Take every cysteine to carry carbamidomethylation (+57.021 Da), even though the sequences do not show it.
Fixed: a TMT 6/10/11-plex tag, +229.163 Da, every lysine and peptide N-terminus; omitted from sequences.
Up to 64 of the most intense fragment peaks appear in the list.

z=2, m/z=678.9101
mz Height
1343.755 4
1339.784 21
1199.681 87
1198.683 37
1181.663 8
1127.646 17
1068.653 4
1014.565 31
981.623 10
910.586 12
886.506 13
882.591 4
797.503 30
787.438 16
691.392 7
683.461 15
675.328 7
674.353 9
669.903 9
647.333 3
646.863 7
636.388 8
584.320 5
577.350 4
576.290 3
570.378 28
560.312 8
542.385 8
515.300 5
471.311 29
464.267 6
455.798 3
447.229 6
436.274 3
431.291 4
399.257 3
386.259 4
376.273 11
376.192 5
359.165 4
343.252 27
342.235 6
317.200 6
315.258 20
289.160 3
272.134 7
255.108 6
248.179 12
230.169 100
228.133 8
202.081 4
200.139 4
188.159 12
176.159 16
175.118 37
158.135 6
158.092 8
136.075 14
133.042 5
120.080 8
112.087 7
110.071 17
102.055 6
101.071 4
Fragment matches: 175.118 y1 | 289.160 y2 | 376.192 y3 | 447.229 y4 | 560.312 y5 | 674.353 y6 | 787.438 y7 | 886.506 y8 | 1014.565 y9 | 343.252 b1 | 471.311 b2 | 570.378 b3 | 683.461 b4 | 797.503 b5 | 910.586 b6 | 981.623 b7 | 1068.653 b8 | 158.092 y1-17 | 272.134 y2-17 | 359.165 y3-17 | 315.258 a1 | 542.385 a3 | 882.591 a6 | 669.903 p-18^2 | 200.139 int. QV-28 | 202.081 int. SN | 228.133 int. QV | 101.071 imm Q | 112.087 imm R-17 | 230.169 tag ion
Top hit: LQVINLASNR - high
PTMs: only the fixed ones
Formula: C56[13C]4H106N17[15N]O17
Error: -2.3 ppm
Matched intensity: 56%
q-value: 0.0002
Protein match: Disease resistance R13L4/SHOC-2-like LRR domain-containing protein (NEMVEDRAFT_v1g30743, A7RNR2)
Residues: 349-358
Order not fixed by the main ion series: none

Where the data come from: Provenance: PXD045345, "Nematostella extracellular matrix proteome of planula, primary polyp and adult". Origin (species): Nematostella vectensis. Experimental condition: material: decellularized mesoglea (extracellular matrix). Protease: trypsin. The measurements were made on Q Exactive.